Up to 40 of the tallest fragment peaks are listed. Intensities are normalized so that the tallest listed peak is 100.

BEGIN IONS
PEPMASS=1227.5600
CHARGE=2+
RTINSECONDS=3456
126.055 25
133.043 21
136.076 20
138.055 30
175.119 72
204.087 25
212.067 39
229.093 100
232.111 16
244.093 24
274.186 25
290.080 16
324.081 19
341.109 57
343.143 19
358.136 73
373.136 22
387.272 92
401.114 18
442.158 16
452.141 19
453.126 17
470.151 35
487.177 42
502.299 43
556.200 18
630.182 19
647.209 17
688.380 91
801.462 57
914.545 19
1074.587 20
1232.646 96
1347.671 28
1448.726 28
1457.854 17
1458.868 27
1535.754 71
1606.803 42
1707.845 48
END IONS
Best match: NNEEC(+57.02)VTASTDGTC(+57.02)IIWDLVR via the M+1 peak (prob. 0.90)
Modified residues: carbamidomethylation on C5 and carbamidomethylation on C14 | Molecular formula: C101H161N29O38S2 | Explained intensity: 81% | Bond coverage: 18 of 20 | Protein match: Cilia- and flagella-associated protein 52 (CFAP52, Q8N1V2) | Location: 472-492 | Order not fixed by the main ion series: G12-T13
Fragment ions:
- Imm-C(cam), 133.043
- y1, 175.119
- b2-NH3, 212.067
- b2, 229.093
- NE internal, 244.093
- y2, 274.186
- EC(+57.02) internal, 290.080
- b3-NH3, 341.109
- b3, 358.136
- NEE internal, 373.136
- y3, 387.272
- b4-NH3, 470.151
- b4, 487.177
- y4, 502.299
- b5-NH3, 630.182
- b5, 647.209
- y5, 688.380
- y6, 801.462
- y7, 914.545
- y8, 1074.587
- y10, 1232.646
- y11, 1347.671
- y12, 1448.726
- y13, 1535.754
- y14, 1606.803
- y15, 1707.845

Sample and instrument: The material is from Homo sapiens. Conditions of this sample: material: ejaculated spermatozoa. Cleaved with trypsin. Peptides were fragmented with HCD.